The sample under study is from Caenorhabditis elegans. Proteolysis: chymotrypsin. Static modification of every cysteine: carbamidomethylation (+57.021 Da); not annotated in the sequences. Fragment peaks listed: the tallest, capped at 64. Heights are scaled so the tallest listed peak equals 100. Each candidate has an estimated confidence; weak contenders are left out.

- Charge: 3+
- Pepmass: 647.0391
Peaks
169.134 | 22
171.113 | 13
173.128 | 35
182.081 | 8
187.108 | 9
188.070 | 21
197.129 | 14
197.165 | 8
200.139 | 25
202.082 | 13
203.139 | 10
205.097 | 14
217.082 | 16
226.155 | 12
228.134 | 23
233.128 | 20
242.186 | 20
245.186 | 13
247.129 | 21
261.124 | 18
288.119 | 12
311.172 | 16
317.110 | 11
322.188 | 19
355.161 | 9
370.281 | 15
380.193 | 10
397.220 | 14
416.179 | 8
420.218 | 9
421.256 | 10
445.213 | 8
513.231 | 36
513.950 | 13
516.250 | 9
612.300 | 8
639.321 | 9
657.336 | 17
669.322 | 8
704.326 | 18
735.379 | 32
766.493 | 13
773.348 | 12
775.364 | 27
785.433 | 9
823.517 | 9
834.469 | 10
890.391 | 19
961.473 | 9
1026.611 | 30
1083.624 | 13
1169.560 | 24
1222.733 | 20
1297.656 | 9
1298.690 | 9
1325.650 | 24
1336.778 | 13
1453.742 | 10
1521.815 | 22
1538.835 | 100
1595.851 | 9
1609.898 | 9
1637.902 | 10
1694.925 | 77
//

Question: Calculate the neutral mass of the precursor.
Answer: The neutral mass is 1938.095 Da, from (m/z − 1.00728) × 3.

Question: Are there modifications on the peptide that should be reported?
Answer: No reportable modification.

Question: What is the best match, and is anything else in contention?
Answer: {"KIKPNGKPYPVNSDVGIL": "99%"}

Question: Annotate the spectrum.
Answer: b2 242.186, y2 245.186, PVN internal 311.172, NSD internal 317.110, b3 370.281, KPNG internal 397.220, VNSD internal 416.179, PVNSD internal 513.231, PVNSDV internal 612.300, PNGKPY internal 657.336, b7 766.493, b9 1026.611, b11 1222.733, b12 1336.778, b14-NH3 1521.815, b14 1538.835, a15 1609.898, b15 1637.902, b16 1694.925

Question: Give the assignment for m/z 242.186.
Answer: The signal at m/z 242.186 is annotated b2: the first 2 residues (KI), charge 1+.